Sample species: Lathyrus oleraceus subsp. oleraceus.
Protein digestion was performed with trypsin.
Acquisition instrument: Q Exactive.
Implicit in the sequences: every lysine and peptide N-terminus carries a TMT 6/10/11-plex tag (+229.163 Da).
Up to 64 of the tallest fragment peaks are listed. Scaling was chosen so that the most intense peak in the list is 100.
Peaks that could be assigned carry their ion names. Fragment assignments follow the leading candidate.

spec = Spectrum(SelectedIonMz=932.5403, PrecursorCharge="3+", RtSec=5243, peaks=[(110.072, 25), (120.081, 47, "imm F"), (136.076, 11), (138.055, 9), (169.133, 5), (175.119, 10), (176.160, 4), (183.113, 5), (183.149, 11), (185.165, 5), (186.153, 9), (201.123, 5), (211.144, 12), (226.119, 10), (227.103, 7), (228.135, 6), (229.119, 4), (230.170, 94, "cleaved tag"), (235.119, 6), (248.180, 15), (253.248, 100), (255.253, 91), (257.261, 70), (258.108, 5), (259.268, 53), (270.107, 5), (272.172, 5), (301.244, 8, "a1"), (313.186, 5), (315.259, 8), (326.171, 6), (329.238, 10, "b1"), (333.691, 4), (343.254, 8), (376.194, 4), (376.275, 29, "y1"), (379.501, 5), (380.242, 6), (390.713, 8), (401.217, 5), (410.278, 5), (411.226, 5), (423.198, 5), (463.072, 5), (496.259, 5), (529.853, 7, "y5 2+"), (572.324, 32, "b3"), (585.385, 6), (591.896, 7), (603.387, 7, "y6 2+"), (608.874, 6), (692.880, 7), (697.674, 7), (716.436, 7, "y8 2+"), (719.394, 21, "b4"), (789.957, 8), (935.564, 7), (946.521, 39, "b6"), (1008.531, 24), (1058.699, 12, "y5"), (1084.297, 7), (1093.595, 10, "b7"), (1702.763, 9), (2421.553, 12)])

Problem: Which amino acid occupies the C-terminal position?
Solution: Lysine (K).

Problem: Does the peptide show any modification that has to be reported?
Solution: No modification to report.

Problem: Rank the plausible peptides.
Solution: VQDFLNFAISPEFPLKDK
ID confidence: 99%
Lower-ranked matches: none in contention

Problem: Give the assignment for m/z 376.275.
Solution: m/z 376.275 is labelled y1, which refers to the last residue (K), charge 1+.

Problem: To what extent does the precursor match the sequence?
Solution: Calculated m/z: 932.5365; error: +4.0 ppm.